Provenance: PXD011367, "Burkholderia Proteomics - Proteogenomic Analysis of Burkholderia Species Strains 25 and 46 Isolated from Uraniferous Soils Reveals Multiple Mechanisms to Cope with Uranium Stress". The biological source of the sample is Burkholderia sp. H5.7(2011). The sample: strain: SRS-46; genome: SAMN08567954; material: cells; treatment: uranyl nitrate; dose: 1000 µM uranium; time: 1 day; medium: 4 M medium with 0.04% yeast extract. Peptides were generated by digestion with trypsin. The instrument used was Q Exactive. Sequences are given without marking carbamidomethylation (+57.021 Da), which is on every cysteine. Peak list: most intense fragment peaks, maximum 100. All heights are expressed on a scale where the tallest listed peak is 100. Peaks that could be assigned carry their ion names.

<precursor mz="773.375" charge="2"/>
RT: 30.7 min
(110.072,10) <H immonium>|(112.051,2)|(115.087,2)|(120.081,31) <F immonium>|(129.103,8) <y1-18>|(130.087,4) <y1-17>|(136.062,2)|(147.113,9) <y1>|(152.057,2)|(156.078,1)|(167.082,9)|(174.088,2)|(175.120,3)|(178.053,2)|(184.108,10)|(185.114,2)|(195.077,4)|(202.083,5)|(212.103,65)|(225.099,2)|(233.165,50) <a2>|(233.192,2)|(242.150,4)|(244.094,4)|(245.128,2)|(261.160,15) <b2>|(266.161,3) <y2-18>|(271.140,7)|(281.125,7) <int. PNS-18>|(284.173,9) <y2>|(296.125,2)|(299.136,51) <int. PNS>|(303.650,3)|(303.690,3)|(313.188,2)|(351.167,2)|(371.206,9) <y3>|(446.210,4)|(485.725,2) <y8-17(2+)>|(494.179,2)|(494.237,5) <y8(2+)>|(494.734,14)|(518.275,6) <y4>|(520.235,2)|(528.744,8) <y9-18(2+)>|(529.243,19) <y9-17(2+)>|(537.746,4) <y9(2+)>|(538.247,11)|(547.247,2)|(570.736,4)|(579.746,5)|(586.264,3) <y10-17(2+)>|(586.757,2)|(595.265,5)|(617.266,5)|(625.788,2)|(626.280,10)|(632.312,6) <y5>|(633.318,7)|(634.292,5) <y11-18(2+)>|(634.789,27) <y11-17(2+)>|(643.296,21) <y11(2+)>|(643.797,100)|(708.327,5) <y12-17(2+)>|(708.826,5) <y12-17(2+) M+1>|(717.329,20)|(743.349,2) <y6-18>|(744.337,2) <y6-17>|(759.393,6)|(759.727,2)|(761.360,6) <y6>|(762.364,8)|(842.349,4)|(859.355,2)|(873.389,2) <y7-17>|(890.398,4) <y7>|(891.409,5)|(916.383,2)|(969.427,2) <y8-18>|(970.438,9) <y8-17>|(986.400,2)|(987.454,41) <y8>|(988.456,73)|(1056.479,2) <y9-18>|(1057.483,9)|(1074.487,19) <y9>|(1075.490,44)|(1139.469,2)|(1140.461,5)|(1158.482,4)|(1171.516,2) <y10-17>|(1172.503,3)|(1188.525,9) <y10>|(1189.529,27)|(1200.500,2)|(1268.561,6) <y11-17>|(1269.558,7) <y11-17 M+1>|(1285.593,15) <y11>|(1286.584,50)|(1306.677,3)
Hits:
1. IFPNSPEENFSHK	very strong, 99%
Mods: none
Explained intensity: 43%
Backbone bonds with an ion: 11 of 12
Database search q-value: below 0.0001